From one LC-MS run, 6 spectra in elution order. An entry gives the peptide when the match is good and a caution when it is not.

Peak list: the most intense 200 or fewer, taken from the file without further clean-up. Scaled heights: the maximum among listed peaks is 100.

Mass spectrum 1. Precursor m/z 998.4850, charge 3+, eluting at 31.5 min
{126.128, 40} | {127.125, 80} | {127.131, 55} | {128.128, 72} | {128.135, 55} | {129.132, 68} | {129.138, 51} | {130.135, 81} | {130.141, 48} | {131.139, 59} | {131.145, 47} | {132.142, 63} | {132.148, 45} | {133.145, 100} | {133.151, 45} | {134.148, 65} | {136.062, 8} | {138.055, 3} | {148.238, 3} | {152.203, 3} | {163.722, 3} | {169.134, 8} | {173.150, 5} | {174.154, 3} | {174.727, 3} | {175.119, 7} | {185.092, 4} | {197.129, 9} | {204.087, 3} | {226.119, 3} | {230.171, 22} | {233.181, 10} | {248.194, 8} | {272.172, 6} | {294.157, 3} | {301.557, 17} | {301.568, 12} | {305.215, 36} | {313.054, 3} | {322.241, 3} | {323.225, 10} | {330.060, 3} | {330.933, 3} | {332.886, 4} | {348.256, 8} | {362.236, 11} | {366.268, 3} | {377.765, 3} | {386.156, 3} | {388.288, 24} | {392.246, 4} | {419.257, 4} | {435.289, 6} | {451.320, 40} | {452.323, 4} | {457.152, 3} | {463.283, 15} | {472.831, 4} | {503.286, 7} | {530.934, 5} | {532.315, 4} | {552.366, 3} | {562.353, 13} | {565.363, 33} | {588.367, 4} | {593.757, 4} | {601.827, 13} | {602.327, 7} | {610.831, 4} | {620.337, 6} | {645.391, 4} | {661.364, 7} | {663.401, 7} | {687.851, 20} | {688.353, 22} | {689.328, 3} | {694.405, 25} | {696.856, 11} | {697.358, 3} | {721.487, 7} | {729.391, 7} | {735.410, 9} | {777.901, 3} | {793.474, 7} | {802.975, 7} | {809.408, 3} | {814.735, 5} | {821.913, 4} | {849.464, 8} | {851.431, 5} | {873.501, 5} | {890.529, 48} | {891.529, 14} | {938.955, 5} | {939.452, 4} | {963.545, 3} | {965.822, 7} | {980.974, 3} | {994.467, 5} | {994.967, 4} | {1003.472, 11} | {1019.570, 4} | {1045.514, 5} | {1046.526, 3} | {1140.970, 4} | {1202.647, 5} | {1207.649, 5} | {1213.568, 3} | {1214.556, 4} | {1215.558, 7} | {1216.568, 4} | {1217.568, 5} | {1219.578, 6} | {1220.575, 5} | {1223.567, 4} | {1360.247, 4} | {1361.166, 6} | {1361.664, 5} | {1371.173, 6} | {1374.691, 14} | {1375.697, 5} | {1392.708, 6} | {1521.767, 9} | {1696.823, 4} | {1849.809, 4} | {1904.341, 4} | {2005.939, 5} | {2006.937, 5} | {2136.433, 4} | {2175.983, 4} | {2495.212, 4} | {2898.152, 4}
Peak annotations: 126.13 = tag reporter | 127.13 = tag reporter | 127.13 = tag reporter | 128.13 = tag reporter | 128.14 = tag reporter | 129.13 = tag reporter | 129.14 = tag reporter | 130.14 = tag reporter | 130.14 = tag reporter | 131.14 = tag reporter | 131.15 = tag reporter | 132.14 = tag reporter | 132.15 = tag reporter | 133.15 = tag reporter | 133.15 = tag reporter | 134.15 = tag reporter | 169.13 = int(PV-CO) | 197.13 = int(PV) | 305.22 = cleaved tag | 362.24 = b1 | 435.29 = a2 | 451.32 = y1 | 452.32 = y1 isotope | 463.28 = b2 | 503.29 = b7++ | 562.35 = b3 | 565.36 = y2 | 601.83 = b9-H3PO4++ | 602.33 = b9-H3PO4++ isotope | 645.39 = b4-H2O | 663.40 = b4 | 687.85 = b11-H3PO4++ | 688.35 = b11-H3PO4++ isotope | 694.41 = y3 | 793.47 = y4 | 849.46 = b6 | 873.50 = y5-NH3 | 890.53 = y5 | 891.53 = y5 isotope | 938.96 = b16-H3PO4++ | 939.45 = b16-H3PO4++ isotope | 965.82 = prec-H3PO4+++ | 1003.47 = b17-H3PO4++ | 1019.57 = y6 | 1202.65 = b9-H3PO4 | 1207.65 = y8 | 1374.69 = b11-H3PO4 | 1375.70 = b11-H3PO4 isotope | 1521.77 = y11 | 2005.94 = b17-H3PO4 | 2006.94 = b17-H3PO4 isotope
Candidate peptides:
* (tmtpro)-GTVTGERQS(ph)GDGQESTEPVENK(tmtpro) 0.90
* (tmtpro)-GTVTGERQSGDGQES(ph)TEPVENK(tmtpro) 0.05
Protein: Protein CASC3 (Casc3, Q8K3W3)
Protein positions: 137-158
Taxon: Mus musculus
Neutral mass: 2992.433 Da

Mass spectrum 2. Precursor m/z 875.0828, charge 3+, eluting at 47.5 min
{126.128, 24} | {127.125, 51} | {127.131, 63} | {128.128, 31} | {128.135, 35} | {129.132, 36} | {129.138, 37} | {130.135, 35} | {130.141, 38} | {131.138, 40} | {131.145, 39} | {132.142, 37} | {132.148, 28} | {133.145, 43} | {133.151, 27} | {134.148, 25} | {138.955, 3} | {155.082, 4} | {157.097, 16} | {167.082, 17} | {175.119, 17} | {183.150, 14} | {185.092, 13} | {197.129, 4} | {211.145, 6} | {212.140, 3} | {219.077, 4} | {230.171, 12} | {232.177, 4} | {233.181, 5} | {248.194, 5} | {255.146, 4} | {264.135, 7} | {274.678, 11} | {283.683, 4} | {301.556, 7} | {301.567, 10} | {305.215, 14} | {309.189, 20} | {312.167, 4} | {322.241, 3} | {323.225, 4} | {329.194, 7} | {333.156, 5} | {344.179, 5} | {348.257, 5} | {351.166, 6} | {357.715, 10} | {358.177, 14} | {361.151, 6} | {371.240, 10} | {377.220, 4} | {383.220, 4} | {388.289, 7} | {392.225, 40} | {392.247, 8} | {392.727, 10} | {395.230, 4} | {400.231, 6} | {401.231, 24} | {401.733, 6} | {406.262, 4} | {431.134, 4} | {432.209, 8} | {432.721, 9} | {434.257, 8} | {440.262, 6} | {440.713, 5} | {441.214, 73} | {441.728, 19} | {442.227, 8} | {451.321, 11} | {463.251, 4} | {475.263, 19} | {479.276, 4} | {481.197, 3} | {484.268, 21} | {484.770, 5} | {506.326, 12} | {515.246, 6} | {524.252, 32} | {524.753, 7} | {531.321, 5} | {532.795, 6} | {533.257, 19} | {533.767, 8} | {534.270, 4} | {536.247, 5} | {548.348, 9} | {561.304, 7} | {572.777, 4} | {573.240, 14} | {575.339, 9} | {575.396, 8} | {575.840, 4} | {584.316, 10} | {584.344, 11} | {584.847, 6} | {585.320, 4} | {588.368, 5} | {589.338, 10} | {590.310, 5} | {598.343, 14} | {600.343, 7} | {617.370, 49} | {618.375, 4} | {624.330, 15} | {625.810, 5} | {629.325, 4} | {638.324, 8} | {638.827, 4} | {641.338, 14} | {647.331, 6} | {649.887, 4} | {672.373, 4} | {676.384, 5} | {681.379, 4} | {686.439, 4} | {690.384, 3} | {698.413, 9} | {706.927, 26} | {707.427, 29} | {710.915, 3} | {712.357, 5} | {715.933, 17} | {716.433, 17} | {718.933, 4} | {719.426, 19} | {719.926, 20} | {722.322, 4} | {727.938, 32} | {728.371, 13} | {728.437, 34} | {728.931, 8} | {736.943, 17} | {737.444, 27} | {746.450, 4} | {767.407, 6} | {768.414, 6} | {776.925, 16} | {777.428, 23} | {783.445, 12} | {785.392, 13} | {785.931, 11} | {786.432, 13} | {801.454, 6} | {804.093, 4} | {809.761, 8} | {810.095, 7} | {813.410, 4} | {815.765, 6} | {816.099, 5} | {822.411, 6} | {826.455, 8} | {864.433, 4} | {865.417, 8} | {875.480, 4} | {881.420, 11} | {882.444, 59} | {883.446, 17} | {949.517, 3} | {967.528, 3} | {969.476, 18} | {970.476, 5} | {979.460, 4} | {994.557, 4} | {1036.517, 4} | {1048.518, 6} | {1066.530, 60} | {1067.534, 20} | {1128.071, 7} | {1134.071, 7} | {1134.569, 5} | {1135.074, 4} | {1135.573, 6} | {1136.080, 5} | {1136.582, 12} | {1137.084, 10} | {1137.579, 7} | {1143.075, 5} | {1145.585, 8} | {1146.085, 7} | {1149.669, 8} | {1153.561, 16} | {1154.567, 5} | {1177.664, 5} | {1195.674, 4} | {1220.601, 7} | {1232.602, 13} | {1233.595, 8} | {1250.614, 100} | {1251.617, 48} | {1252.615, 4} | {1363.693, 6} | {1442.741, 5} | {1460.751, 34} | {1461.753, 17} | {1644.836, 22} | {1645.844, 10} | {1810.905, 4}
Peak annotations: 126.13 = tag reporter | 127.13 = tag reporter | 127.13 = tag reporter | 128.13 = tag reporter | 128.14 = tag reporter | 129.13 = tag reporter | 129.14 = tag reporter | 130.14 = tag reporter | 130.14 = tag reporter | 131.14 = tag reporter | 131.15 = tag reporter | 132.14 = tag reporter | 132.15 = tag reporter | 133.15 = tag reporter | 133.15 = tag reporter | 134.15 = tag reporter | 155.08 = int(PG) | 157.10 = int(PS-CO) | 167.08 = int(PS-H2O) | 175.12 = y1 | 183.15 = int(PL-CO) | 185.09 = int(PS) | 211.15 = int(PL) | 255.15 = y2-NH3 | 274.68 = b2++ | 305.22 = cleaved tag | 309.19 = b3-H3PO4++ | 312.17 = y3-NH3 | 329.19 = y3 | 357.72 = b4-H3PO4++ | 358.18 = b3++ | 392.25 = b1 | 395.23 = int(PSPL) | 400.23 = y4 | 432.72 = y10-H2O++ | 441.21 = b5-H3PO4++ | 441.73 = y10++ | 442.23 = y10++ isotope | 481.20 = b5-H2O++ | 531.32 = b2-NH3 | 533.26 = b7-H3PO4++ | 533.77 = y12++ | 534.27 = y12++ isotope | 548.35 = b2 | 573.24 = b7-H2O++ | 584.32 = y6 | 585.32 = y6 isotope | 617.37 = b3-H3PO4 | 618.38 = b3-H3PO4 isotope | 625.81 = y14++ | 638.32 = b9-H3PO4++ | 638.83 = b9-H3PO4++ isotope | 641.34 = y7 | 728.37 = y8 | 785.39 = y9 | 822.41 = b13-H3PO4++ | 864.43 = y10-H2O | 865.42 = y10-NH3 | 881.42 = b5-H3PO4 | 882.44 = y10 | 883.45 = y10 isotope | 969.48 = y11 | 970.48 = y11 isotope | 1048.52 = y12-H2O | 1066.53 = y12 | 1067.53 = y12 isotope | 1153.56 = y13 | 1154.57 = y13 isotope | 1232.60 = y14-H2O | 1233.60 = y14-H2O isotope | 1250.61 = y14 | 1251.62 = y14 isotope | 1252.62 = y14 2nd isotope | 1363.69 = y15 | 1442.74 = y16-H2O | 1460.75 = y16 | 1461.75 = y16 isotope | 1644.84 = y18 | 1645.84 = y18 isotope | 1810.91 = y20-H3PO4
Candidate peptides:
* (tmtpro)-SRS(ph)PS(ph)PSPLPSPSPGSGPSAGPR 0.50
* (tmtpro)-SRS(ph)PSPS(ph)PLPSPSPGSGPSAGPR 0.45
Protein: SH3 and multiple ankyrin repeat domains protein 3 (Shank3, Q4ACU6)
Protein positions: 1634-1656
Taxon: Mus musculus
Neutral mass: 2622.227 Da

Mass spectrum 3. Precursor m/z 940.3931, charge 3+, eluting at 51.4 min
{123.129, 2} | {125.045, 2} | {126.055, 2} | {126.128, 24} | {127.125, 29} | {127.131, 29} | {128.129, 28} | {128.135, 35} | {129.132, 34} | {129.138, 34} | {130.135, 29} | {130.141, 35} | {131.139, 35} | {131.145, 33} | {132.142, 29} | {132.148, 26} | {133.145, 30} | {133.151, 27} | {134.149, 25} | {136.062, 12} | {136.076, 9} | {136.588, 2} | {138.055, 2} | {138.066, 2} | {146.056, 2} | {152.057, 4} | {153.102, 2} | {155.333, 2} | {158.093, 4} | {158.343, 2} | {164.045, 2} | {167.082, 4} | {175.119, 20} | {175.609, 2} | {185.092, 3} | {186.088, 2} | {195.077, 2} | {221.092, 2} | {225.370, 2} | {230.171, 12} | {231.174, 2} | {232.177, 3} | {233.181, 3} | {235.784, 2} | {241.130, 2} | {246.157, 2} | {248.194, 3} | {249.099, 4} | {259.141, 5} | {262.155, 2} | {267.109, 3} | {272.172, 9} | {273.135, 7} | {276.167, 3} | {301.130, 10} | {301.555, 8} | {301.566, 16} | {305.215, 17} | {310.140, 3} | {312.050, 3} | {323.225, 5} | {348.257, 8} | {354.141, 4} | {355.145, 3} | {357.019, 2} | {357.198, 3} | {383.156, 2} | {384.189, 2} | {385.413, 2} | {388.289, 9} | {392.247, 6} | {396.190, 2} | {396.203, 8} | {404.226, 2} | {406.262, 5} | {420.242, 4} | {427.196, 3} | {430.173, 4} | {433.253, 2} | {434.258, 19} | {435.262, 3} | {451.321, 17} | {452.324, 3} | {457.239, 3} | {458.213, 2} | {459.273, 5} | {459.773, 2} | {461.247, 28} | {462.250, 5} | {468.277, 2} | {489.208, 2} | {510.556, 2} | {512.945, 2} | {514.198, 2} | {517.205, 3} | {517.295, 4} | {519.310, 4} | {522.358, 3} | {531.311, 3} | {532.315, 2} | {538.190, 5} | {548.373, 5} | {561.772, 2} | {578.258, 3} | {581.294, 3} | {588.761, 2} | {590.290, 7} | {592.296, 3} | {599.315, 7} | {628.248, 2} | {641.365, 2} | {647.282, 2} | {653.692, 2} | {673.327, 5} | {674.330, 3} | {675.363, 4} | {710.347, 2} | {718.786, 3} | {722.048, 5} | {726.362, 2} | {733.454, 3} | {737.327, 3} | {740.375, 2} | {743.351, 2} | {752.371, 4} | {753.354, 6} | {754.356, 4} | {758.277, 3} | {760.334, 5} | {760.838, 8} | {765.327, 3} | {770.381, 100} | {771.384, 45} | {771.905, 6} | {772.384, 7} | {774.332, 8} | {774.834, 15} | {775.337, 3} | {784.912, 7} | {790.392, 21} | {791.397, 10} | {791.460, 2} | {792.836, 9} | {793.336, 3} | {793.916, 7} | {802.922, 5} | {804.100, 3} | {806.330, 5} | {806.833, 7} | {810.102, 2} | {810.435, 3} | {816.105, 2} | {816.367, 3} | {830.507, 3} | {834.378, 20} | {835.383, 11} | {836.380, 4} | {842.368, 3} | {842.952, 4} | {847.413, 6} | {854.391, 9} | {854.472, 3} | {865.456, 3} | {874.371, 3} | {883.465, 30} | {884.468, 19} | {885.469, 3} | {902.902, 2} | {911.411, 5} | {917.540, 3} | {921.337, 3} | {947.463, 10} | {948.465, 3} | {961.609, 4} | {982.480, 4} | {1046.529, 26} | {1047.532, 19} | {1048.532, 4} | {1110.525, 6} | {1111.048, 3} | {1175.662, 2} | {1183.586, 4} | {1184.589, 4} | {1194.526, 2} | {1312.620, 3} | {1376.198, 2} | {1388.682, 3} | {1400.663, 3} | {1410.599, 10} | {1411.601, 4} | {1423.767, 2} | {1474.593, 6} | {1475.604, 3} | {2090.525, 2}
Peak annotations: 126.13 = tag reporter | 127.13 = tag reporter | 127.13 = tag reporter | 128.13 = tag reporter | 128.14 = tag reporter | 129.13 = tag reporter | 129.14 = tag reporter | 130.14 = tag reporter | 130.14 = tag reporter | 131.14 = tag reporter | 131.15 = tag reporter | 132.14 = tag reporter | 132.15 = tag reporter | 133.15 = tag reporter | 133.15 = tag reporter | 134.15 = tag reporter | 136.08 = imm Y | 158.09 = y1-NH3 | 175.12 = y1 | 259.14 = y2-NH3 | 276.17 = y2 | 305.22 = cleaved tag | 404.23 = y3 | 406.26 = a1 | 430.17 = int(EHY) | 434.26 = b1 | 435.26 = b1 isotope | 461.25 = y4 | 462.25 = y4 isotope | 517.30 = b2-CH4SO | 581.29 = b2 | 590.29 = y5 | 673.33 = y6-CH4SO | 674.33 = y6-CH4SO isotope | 675.36 = b4-CH4SO | 737.33 = y6 | 770.38 = y7-CH4SO | 771.38 = y7-CH4SO isotope | 772.38 = y7-CH4SO 2nd isotope | 790.39 = b5-CH4SO | 791.40 = b5-CH4SO isotope | 806.33 = b12-H3PO4++ | 806.83 = b12-H3PO4++ isotope | 816.37 = y7-H2O | 834.38 = y7 | 835.38 = y7 isotope | 836.38 = y7 2nd isotope | 847.41 = b6-CH4SO | 854.39 = b5 | 883.47 = y8-CH4SO | 884.47 = y8-CH4SO isotope | 885.47 = y8-CH4SO 2nd isotope | 911.41 = b6 | 947.46 = y8 | 948.47 = y8 isotope | 1046.53 = y9-CH4SO | 1047.53 = y9-CH4SO isotope | 1048.53 = y9-CH4SO 2nd isotope | 1110.53 = y9 | 1183.59 = y10-CH4SO | 1184.59 = y10-CH4SO isotope | 1474.59 = b11-H3PO4 | 1475.60 = b11-H3PO4 isotope
Candidate peptides:
* (tmtpro)-EM(ox)GTDGYSDS(ph)EHYLPM(ox)EGQTR 0.50
* (tmtpro)-EM(ox)GTDGYS(ph)DSEHYLPM(ox)EGQTR 0.45
Neutral mass: 2818.157 Da

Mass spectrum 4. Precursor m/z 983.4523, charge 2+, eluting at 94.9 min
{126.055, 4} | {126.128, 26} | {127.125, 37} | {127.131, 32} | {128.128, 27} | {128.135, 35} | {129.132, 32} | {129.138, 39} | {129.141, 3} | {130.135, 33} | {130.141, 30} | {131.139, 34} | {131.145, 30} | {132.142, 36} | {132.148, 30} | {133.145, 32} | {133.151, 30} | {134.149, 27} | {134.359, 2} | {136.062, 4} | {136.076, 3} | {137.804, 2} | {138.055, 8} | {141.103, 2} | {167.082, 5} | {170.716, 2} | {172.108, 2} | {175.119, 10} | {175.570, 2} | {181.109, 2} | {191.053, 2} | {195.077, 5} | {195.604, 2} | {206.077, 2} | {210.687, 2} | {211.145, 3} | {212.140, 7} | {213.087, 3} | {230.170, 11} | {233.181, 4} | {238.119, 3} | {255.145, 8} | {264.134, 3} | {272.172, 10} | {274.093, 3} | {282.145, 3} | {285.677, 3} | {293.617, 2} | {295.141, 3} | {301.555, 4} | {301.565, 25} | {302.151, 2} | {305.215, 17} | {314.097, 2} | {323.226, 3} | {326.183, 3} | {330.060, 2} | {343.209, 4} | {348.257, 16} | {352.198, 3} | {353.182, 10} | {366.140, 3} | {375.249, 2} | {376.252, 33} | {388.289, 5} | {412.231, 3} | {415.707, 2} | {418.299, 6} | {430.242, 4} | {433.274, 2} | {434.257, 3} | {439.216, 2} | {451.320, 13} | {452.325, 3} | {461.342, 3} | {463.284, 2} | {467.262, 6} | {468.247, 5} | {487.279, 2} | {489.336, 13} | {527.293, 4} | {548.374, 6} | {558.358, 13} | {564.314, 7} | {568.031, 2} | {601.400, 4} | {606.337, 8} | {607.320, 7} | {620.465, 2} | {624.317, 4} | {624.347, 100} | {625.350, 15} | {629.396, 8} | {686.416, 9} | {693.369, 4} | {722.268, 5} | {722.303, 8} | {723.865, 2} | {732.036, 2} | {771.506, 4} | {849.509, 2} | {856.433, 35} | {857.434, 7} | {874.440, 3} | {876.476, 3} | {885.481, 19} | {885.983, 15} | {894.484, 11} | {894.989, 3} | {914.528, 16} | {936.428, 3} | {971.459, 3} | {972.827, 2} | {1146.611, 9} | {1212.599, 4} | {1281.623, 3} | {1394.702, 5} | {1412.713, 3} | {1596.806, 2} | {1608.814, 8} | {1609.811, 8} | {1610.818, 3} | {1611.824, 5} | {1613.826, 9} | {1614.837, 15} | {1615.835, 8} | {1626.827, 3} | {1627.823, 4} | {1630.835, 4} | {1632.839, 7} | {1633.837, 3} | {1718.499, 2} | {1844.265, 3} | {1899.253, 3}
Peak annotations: 126.13 = tag reporter | 127.13 = tag reporter | 127.13 = tag reporter | 128.13 = tag reporter | 128.14 = tag reporter | 129.13 = tag reporter | 129.14 = tag reporter | 129.14 = tag reporter | 130.14 = tag reporter | 130.14 = tag reporter | 131.14 = tag reporter | 131.15 = tag reporter | 132.14 = tag reporter | 132.15 = tag reporter | 133.15 = tag reporter | 133.15 = tag reporter | 134.15 = tag reporter | 136.08 = imm Y | 175.12 = y1 | 255.15 = y2-NH3 | 264.13 = int(PPS-H2O) | 272.17 = y2 | 282.15 = int(PPS) | 305.22 = cleaved tag | 326.18 = y3-NH3 | 343.21 = y3 | 348.26 = a1 | 353.18 = int(PPSA) | 376.25 = b1 | 412.23 = y4-H2O | 430.24 = y4 | 461.34 = a2 | 489.34 = b2 | 527.29 = y5 | 558.36 = b3-H3PO4 | 606.34 = y6-H2O | 607.32 = y6-NH3 | 624.35 = y6 | 625.35 = y6 isotope | 629.40 = b4-H3PO4 | 686.42 = b5-H3PO4 | 693.37 = y7-H3PO4 | 856.43 = y8-H3PO4 | 857.43 = y8-H3PO4 isotope | 914.53 = b7-H3PO4 | 971.46 = y9-H3PO4 | 1212.60 = y12-H3PO4
Candidate peptides:
* (tmtpro)-ALS(ph)AGLDYS(ph)PPSAPR 0.90
Protein: Ataxin-1 (Atxn1, P54254)
Protein positions: 79-93
Taxon: Mus musculus
Neutral mass: 1964.890 Da

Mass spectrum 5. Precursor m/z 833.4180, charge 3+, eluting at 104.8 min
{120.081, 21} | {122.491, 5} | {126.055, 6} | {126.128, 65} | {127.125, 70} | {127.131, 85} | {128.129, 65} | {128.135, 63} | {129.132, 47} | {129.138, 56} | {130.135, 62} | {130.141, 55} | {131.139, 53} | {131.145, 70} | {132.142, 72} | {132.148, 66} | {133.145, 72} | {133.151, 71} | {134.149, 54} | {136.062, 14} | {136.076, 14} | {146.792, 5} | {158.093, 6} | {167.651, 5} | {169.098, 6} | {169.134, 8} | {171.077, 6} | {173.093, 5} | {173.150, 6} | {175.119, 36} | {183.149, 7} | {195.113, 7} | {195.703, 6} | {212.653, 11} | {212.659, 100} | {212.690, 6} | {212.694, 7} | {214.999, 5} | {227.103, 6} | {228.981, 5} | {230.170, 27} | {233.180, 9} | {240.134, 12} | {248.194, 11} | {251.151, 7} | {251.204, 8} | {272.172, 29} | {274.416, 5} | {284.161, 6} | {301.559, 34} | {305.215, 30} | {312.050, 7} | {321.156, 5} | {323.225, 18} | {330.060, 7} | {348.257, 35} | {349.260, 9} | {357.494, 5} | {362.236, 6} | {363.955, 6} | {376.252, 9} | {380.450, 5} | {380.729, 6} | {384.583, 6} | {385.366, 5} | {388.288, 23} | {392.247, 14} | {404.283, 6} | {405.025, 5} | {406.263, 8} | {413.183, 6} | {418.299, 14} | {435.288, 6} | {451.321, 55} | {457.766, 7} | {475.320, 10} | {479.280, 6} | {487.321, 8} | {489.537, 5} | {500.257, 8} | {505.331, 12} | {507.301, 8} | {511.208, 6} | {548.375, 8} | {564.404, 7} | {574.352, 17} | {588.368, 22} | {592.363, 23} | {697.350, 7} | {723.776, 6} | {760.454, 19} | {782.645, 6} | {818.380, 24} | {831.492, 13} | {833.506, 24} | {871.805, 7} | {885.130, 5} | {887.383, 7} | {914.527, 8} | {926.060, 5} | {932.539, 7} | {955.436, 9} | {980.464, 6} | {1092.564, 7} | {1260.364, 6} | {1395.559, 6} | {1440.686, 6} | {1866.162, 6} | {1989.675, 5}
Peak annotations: 126.13 = tag reporter | 127.13 = tag reporter | 127.13 = tag reporter | 128.13 = tag reporter | 128.14 = tag reporter | 129.13 = tag reporter | 129.14 = tag reporter | 130.14 = tag reporter | 130.14 = tag reporter | 131.14 = tag reporter | 131.15 = tag reporter | 132.14 = tag reporter | 132.15 = tag reporter | 133.15 = tag reporter | 133.15 = tag reporter | 134.15 = tag reporter | 136.08 = imm Y | 158.09 = y1-NH3 | 175.12 = y1 | 240.13 = int(PAA) | 272.17 = y2 | 305.22 = cleaved tag | 392.25 = b1 | 487.32 = b2-H2O | 505.33 = b2 | 574.35 = b3-H2O | 592.36 = b3 | 760.45 = b5 | 818.38 = y7-H3PO4 | 831.49 = b6 | 914.53 = b7-H2O | 932.54 = b7 | 955.44 = y8-H3PO4
Candidate peptides:
* (tmtpro)-SLSPAATVTAELHYEQGS(ph)PR 0.99
Protein: Phospholipid transfer protein C2CD2L (C2cd2l, Q80X80)
Protein positions: 394-413
Taxon: Mus musculus
Neutral mass: 2497.232 Da

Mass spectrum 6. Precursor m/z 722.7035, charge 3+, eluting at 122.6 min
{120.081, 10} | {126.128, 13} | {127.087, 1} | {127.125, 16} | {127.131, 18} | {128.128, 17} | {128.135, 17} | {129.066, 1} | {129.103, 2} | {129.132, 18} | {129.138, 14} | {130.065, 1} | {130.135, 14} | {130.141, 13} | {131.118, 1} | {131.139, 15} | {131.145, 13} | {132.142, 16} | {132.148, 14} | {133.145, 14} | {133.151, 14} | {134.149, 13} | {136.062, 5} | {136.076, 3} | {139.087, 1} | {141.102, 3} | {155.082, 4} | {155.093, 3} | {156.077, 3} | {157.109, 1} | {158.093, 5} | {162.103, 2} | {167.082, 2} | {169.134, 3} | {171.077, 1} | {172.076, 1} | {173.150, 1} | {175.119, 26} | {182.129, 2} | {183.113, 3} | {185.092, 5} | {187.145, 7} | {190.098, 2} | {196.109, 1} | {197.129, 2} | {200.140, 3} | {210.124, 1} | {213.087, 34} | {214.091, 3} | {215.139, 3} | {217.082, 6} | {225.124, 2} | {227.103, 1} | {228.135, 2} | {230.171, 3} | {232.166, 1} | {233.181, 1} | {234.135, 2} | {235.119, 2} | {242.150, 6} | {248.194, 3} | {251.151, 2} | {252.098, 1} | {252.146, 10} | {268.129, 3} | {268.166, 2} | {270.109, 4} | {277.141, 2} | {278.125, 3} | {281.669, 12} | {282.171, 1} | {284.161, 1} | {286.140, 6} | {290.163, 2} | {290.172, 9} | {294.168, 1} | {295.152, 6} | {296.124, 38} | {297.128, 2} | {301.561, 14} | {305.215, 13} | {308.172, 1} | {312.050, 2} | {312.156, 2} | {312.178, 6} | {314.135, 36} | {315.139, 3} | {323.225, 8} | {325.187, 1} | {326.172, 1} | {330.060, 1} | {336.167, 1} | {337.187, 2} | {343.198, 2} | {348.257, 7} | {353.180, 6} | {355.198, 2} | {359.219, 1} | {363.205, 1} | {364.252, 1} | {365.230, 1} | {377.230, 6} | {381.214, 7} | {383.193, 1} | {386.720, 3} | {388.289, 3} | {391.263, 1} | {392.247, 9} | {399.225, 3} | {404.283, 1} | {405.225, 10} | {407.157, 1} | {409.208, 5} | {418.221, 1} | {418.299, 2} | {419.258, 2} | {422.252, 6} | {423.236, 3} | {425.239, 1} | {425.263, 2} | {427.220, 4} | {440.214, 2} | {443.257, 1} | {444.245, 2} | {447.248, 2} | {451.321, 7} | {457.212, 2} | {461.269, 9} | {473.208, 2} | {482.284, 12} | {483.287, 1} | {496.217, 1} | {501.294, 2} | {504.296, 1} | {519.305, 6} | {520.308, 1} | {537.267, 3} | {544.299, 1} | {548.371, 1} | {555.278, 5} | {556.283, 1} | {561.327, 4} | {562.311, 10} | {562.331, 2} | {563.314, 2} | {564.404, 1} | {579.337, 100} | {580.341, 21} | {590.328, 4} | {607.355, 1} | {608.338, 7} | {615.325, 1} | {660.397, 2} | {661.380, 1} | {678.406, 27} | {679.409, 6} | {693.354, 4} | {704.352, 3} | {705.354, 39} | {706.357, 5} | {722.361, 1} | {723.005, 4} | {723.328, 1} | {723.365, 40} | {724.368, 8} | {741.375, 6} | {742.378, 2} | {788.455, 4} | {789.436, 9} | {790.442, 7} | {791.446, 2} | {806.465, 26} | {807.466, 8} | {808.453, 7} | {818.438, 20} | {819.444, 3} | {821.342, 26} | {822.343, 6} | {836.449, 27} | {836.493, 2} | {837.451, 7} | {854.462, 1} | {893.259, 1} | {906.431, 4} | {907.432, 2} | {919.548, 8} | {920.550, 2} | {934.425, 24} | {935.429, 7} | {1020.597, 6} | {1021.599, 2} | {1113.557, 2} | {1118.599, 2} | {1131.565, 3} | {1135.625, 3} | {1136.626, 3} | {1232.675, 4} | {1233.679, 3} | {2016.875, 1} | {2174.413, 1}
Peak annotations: 120.08 = imm F | 126.13 = tag reporter | 127.09 = int(PG-CO) | 127.13 = tag reporter | 127.13 = tag reporter | 128.13 = tag reporter | 128.14 = tag reporter | 129.13 = tag reporter | 129.14 = tag reporter | 130.14 = tag reporter | 130.14 = tag reporter | 131.14 = tag reporter | 131.15 = tag reporter | 132.14 = tag reporter | 132.15 = tag reporter | 133.15 = tag reporter | 133.15 = tag reporter | 134.15 = tag reporter | 155.08 = int(PG) | 157.11 = y1-H2O | 158.09 = y1-NH3 | 169.13 = int(VP-CO) | 175.12 = y1 | 185.09 = int(PD-CO) | 187.15 = int(TL-CO) | 197.13 = int(VP) | 200.14 = int(QV-CO) | 213.09 = int(PD) | 214.09 = int(PD) isotope | 215.14 = int(TL) | 217.08 = int(DT) | 228.14 = int(QV) | 242.15 = int(LQ) | 251.15 = int(LH) | 268.17 = int(PGL) | 290.17 = y5++ | 294.17 = y2-H2O | 295.15 = y2-NH3 | 296.12 = int(PDT-H2O) | 297.13 = int(PDT-H2O) isotope | 305.22 = cleaved tag | 308.17 = int(GLH) | 312.18 = y2 | 314.14 = int(PDT) | 315.14 = int(PDT) isotope | 325.19 = int(QVP) | 326.17 = int(DLP) | 343.20 = int(TLQ) | 364.25 = a1 | 392.25 = b1 | 405.23 = int(PGLH) | 425.26 = y3 | 427.22 = int(LPDT) | 461.27 = b2-H3PO4 | 482.28 = y4 | 483.29 = y4 isotope | 555.28 = int(PDTLQ) | 556.28 = int(PDTLQ) isotope | 562.31 = y5-NH3 | 563.31 = y5-NH3 isotope | 579.34 = y5 | 580.34 = y5 isotope | 608.34 = b3-H3PO4 | 661.38 = y6-NH3 | 678.41 = y6 | 679.41 = y6 isotope | 789.44 = y7-NH3 | 790.44 = y7-NH3 isotope | 791.45 = y7-NH3 2nd isotope | 806.47 = y7 | 807.47 = y7 isotope | 821.34 = b4 | 822.34 = b4 isotope | 836.45 = b5-H3PO4 | 837.45 = b5-H3PO4 isotope | 906.43 = a5 | 907.43 = a5 isotope | 919.55 = y8 | 920.55 = y8 isotope | 934.43 = b5 | 935.43 = b5 isotope | 1020.60 = y9 | 1021.60 = y9 isotope | 1118.60 = y10-NH3 | 1135.63 = y10 | 1136.63 = y10 isotope | 1232.68 = y11 | 1233.68 = y11 isotope
Candidate peptides:
* (tmtpro)-SS(ph)FDLPDTLQVPGLHR 0.98
Protein: Voltage-dependent T-type calcium channel subunit alpha (Cacna1g, Q5SUF7)
Protein positions: 1171-1186
Taxon: Mus musculus
Neutral mass: 2165.089 Da

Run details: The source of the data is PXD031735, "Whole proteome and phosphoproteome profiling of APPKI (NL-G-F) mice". Organism(s): Mus musculus. Experimental condition: material: brain. Digestion enzyme: trypsin. Instrument and fragmentation method: Q Exactive HF, HCD.